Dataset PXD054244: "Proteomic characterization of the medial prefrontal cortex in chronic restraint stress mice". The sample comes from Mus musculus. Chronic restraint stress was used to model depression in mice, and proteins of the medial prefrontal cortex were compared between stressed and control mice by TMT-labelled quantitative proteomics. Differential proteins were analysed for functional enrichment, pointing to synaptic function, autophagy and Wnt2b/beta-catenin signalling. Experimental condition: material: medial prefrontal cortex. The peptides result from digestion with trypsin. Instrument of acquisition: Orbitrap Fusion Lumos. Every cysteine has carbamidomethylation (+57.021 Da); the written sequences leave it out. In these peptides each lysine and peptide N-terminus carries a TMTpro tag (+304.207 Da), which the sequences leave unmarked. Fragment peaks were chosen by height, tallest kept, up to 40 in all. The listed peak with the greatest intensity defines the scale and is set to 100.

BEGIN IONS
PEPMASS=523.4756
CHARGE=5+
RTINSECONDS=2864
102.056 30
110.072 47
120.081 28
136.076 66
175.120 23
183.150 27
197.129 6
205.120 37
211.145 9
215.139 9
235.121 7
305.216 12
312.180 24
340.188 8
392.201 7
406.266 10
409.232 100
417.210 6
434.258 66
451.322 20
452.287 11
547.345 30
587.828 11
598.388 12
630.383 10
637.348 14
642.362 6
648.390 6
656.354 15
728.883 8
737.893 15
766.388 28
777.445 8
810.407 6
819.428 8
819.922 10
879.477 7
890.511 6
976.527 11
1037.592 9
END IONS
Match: ELTELFHHYYPIEIDPHR 99%
Molecular formula: C116[13C]7H178N28[15N]2O33 | Calculated monoisotopic mass: 2612.3348 Da | Error: +2.6 ppm | Share of listed intensity explained: 93% | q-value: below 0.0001 | Observed mass: 2612.342 Da
Fragment ions: 409.232: y3, 136.076: immonium Y, 434.258: b1, 110.072: immonium H, 205.120: y3(2+), 102.056: immonium E, 547.345: b2, 766.388: y6, 120.081: immonium F, 183.150: int. PI-CO, 312.180: y2, 175.120: y1, 737.893: b9(2+), 656.354: b8(2+), 637.348: y5, 305.216: cleaved tag, 976.527: y8, 587.828: b7(2+), 819.922: b10(2+) iso1, 406.266: a1, 630.383: b3-H2O, 215.139: int. LT, 1037.592: b6, 211.145: int. PI, 728.883: b9-H2O(2+), 777.445: b4, 819.428: b10(2+), 340.188: int. PIE, 879.477: y7, 235.121: int. PH, 392.201: y3-NH3, 890.511: b5, 197.129: int. LT-H2O, 648.390: b3, 810.407: b10-H2O(2+)